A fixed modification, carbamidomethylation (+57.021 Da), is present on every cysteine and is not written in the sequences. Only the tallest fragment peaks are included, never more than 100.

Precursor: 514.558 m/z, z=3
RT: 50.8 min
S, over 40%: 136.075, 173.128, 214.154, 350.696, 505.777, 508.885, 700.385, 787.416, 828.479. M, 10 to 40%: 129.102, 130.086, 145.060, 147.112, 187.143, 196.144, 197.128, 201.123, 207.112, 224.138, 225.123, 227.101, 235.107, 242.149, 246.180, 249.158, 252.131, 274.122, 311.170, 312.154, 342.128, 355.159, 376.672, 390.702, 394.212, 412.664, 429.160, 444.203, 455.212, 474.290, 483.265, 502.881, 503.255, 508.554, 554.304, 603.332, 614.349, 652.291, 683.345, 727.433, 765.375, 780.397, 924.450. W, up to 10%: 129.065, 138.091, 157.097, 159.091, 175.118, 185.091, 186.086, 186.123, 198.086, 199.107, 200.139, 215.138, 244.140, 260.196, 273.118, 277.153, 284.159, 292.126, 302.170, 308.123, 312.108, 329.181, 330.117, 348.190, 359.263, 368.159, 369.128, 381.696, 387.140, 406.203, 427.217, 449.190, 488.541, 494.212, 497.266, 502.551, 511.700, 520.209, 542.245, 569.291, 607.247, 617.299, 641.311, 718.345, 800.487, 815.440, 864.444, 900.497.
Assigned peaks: 159.09 -> imm W; 175.12 -> y1; 198.09 -> b2-H2O; 244.14 -> y2-H2O; 252.13 -> y5++; 311.17 -> b3-H2O; 312.15 -> b3-NH3; 329.18 -> b3; 406.20 -> y4; 503.26 -> y5; 508.55 -> precursor-H2O+++; 508.89 -> precursor-NH3+++; 607.25 -> y11++; 617.30 -> y6; 718.35 -> y7
Putative peptide: QSIWVGDTNPGSSR with a calcium ion in place of two protons (+37.947 Da); the site is not settled
Estimated confidence: about even, 40%
Could also be: none of these (about even, 60%)

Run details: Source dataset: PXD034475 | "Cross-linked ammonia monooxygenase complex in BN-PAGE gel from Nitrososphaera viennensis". Species: Nitrososphaera viennensis EN76. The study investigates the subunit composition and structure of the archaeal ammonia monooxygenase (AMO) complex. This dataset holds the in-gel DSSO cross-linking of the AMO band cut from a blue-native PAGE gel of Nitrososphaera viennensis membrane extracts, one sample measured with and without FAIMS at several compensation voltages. Experimental condition: strain: EN76; material: membrane protein complex (ammonia monooxygenase band); treatment: DSSO cross-linking; medium: freshwater medium with ammonium chloride and pyruvate, continuous culture; extract: DDM membrane extract, BN-PAGE band 7. Protein digestion was performed with trypsin. The instrument in this experiment was Q Exactive HF; ions were fragmented by HCD.